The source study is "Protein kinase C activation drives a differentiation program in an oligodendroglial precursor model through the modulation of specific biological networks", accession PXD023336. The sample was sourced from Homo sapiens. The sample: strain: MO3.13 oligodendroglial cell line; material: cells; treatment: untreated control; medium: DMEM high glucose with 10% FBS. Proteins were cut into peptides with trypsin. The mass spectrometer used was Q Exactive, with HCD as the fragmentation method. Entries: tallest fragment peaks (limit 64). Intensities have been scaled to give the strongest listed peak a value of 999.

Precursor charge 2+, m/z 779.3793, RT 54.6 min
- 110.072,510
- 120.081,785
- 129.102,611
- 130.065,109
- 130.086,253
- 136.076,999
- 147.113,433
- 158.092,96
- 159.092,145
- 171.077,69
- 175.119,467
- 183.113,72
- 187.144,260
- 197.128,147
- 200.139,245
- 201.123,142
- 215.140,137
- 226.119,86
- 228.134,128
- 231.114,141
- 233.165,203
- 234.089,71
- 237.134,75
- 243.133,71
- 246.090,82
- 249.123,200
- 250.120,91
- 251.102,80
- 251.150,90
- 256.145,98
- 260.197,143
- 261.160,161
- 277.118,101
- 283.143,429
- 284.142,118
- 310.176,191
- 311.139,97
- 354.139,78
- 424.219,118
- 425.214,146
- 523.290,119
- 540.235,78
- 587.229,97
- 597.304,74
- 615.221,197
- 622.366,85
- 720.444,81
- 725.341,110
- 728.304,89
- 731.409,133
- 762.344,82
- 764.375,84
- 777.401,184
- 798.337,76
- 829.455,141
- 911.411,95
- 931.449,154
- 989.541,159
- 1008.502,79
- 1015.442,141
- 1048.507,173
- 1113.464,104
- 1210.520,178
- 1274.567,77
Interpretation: FYSSQWHVVNYK
Conf.: almost certain, 99%
Molecular formula: C75H100N18O19; Monoisotopic mass: 1556.7412 Da; Bonds covered: 5 of 11
Fragment annotation: 110.072 H immonium; 120.081 F immonium; 129.102 y1-H2O; 130.086 y1-NH3; 136.076 Y immonium; 147.113 y1; 159.092 W immonium; 283.143 a2; 310.176 y2; 311.139 b2; 424.219 y3; 523.290 y4